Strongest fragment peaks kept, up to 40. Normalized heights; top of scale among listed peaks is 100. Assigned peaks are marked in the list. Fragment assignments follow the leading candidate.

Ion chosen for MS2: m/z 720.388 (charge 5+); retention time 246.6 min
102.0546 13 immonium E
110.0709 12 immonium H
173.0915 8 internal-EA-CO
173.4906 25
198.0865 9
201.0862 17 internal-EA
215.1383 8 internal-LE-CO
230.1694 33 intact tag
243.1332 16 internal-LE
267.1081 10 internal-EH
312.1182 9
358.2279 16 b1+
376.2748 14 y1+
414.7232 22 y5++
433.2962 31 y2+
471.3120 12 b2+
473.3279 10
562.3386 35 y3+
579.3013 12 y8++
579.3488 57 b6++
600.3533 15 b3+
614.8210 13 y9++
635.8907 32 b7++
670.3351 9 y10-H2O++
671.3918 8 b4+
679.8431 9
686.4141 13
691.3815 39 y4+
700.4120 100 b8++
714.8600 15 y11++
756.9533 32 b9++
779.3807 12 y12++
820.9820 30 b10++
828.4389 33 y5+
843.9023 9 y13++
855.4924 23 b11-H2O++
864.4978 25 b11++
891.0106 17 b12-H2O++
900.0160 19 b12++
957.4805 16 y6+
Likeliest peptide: [TMT6plex]-QLEAEK[TMT6plex]LELQSALEEAEASLEHEEGK[TMT6plex] (very high)
Elemental formula: C147[13C]12H260N35[15N]3O55 | Share of listed intensity explained: 91% | Measured neutral mass: 3596.904 Da | Residues the ladder does not order: E5-K6, A16-E17, S19-L20

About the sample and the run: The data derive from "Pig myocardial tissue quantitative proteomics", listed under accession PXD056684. The sample is from Sus scrofa domesticus. Cleaved with trypsin. These are HCD spectra acquired on Orbitrap Fusion.